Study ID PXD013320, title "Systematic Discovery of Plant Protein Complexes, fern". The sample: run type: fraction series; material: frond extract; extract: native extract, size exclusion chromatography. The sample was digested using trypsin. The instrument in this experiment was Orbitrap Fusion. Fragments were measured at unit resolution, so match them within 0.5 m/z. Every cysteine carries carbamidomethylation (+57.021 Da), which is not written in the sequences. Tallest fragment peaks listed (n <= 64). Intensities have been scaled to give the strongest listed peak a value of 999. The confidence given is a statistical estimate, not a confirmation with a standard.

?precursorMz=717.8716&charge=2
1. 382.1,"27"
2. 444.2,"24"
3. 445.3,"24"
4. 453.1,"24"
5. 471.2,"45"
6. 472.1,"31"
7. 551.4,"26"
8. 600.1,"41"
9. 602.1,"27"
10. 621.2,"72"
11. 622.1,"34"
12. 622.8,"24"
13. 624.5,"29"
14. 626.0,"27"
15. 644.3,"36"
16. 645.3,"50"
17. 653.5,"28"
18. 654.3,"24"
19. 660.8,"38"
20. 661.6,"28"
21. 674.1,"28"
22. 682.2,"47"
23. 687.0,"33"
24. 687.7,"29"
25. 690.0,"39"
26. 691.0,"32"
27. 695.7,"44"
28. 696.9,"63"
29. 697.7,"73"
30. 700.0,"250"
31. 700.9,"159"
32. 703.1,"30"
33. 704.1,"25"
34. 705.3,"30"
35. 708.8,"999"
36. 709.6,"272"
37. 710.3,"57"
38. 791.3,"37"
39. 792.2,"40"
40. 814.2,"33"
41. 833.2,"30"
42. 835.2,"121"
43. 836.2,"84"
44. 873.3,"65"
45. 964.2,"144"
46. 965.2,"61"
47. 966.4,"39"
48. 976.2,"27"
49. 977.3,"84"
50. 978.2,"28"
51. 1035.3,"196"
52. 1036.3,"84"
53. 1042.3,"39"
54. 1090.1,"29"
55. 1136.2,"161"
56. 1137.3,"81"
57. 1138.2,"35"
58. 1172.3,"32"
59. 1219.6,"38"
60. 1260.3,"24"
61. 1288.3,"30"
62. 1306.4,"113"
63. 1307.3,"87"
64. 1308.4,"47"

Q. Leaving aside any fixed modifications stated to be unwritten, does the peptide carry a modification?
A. Negative.

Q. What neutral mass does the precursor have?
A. 1433.729 Da, where the mass equals 2 times (m/z − 1.00728).

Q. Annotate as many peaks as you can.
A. 621.2 [y5]; 835.2 [y7]; 964.2 [y8]; 1035.3 [y9]; 1136.2 [y10]; 1306.4 [y12]; 471.2 [b5]; 600.1 [b6]; 814.2 [b8]; 1042.3 [b10]; 703.1 [y6-NH3]; 1288.3 [y12-H2O]; 382.1 [b4-H2O]; 453.1 [b5-H2O]; 708.8 [parent-H2O(2+)]; 622.1 [y5+i]; 836.2 [y7+i]; 965.2 [y8+i]; 1036.3 [y9+i]; 1137.3 [y10+i]; 1307.3 [y12+i]

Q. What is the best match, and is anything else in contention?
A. KGITAEDVNNAFR, high

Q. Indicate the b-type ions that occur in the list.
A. b5, b6, b8 and b10.